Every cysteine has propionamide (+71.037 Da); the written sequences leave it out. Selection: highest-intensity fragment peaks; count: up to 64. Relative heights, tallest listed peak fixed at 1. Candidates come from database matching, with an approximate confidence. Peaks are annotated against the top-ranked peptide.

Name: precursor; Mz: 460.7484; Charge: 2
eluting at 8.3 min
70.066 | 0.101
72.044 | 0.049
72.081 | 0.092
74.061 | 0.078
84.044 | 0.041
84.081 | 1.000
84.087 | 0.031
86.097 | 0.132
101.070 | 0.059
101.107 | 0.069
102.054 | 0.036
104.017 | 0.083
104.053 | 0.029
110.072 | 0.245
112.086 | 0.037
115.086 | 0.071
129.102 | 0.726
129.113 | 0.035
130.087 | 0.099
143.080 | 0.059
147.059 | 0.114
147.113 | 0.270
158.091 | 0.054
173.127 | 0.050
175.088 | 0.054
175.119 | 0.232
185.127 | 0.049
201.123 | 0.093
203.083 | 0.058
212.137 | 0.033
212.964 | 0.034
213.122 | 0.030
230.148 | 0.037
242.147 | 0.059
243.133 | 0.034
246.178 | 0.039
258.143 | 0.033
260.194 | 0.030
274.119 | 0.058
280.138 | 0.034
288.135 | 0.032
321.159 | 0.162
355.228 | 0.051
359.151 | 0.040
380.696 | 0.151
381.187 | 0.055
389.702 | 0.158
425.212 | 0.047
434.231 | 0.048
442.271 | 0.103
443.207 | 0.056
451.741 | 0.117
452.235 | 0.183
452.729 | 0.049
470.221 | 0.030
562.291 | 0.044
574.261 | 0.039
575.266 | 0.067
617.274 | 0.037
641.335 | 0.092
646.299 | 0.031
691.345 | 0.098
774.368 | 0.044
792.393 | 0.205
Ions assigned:
mz,ion
74.061,immonium T
84.044,immonium E-H2O
84.081,immonium K-NH3
86.097,immonium L/I
101.070,immonium Q
101.107,a1
102.054,immonium E
129.102,y1-H2O
130.087,y1-NH3
147.113,y1
212.137,b2-H2O
213.122,b2-NH3
230.148,b2
321.159,y2
451.741,prec-H2O++
452.235,prec-NH3++
470.221,b4-NH3
691.345,y5
792.393,y6
Best candidate: KTEQLCK
Posterior probability: 99%
Modified residues: only the fixed ones
Molecular formula: C38H69N11O13S
Theoretical neutral mass: 919.4797 Da
Intensity explained: 53%
Backbone bonds with an ion: 4 of 6
Protein: Carnitine O-palmitoyltransferase 2, mitochondrial (CPT2, Q2KJB7)
Observed mass: 919.482 Da
Residues the ladder does not order: E3-L5

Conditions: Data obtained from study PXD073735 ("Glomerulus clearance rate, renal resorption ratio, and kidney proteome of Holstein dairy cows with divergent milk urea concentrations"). The sample material stems from Bos taurus. Conditions of this sample: strain: German Holstein; material: kidney cortex and medulla; medium: total mixed ration, 15% crude protein. Digested with trypsin. The instrument used was Q Exactive HF.